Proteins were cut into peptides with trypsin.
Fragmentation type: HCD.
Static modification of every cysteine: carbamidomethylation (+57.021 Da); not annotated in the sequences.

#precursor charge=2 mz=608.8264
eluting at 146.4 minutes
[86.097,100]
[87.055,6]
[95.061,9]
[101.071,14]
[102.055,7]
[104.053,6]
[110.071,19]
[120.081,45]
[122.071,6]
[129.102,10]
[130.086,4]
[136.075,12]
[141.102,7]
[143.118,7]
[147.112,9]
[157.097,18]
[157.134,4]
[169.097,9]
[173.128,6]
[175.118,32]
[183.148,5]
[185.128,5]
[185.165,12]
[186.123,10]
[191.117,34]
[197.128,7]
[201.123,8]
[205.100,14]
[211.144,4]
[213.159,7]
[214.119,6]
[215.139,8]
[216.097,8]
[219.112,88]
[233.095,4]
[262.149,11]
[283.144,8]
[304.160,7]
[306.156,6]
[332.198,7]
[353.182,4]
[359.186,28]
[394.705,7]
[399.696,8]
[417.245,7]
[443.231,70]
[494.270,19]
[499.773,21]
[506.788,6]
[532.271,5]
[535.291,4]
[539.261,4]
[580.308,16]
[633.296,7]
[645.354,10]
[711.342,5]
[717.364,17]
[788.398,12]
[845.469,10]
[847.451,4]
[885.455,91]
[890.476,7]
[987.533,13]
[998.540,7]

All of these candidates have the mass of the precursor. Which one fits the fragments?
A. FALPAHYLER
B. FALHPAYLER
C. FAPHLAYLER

Selected: A, FALPAHYLER. The matched b and y ions number 15 for A, 11 for B and 8 for C.

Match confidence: very high, 99%
Labelled peaks: {"immonium L/I": 86.10, "immonium E": 102.06, "immonium H": 110.07, "immonium F": 120.08, "immonium Y": 136.08, "internal PA-CO": 141.10, "internal AL-CO": 157.13, "internal PA": 169.10, "y1": 175.12, "internal LP-CO": 183.15, "internal AL": 185.13, "a2": 191.12, "internal LP": 211.14, "b2": 219.11, "y2": 304.16, "internal PAH": 306.16, "b3": 332.20, "y5 2+": 359.19, "y6 2+": 394.71, "y3": 417.25, "y7 2+": 443.23, "y8 2+": 499.77, "y9 2+": 535.29, "y4": 580.31, "internal PAHYLE": 711.34, "y5": 717.36, "y6": 788.40, "y7": 885.46, "y8": 998.54}